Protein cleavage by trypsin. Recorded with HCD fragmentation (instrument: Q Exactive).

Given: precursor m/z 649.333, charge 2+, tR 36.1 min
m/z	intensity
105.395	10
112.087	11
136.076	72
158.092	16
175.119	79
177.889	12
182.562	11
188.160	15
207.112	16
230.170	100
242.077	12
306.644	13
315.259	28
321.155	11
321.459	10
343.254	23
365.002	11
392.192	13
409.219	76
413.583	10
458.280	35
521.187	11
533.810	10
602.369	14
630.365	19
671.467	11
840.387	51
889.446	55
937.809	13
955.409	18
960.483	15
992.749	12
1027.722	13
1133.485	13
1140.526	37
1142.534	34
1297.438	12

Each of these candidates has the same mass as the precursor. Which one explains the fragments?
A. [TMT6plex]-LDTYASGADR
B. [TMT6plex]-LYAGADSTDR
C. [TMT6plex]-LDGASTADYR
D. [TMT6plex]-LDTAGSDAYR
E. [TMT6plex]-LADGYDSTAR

D; [TMT6plex]-LDTAGSDAYR.

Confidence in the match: 0.99
Ion assignments: R-17 immonium (112.087) | Y immonium (136.076) | y1-17 (158.092) | y1 (175.119) | intact tag (230.170) | a1 (315.259) | y2-17 (321.155) | b1 (343.254) | y3-17 (392.192) | y3 (409.219) | b2 (458.280) | a4 (602.369) | b4 (630.365) | y8 (840.387) | b7 (889.446) | y9 (955.409) | b8 (960.483)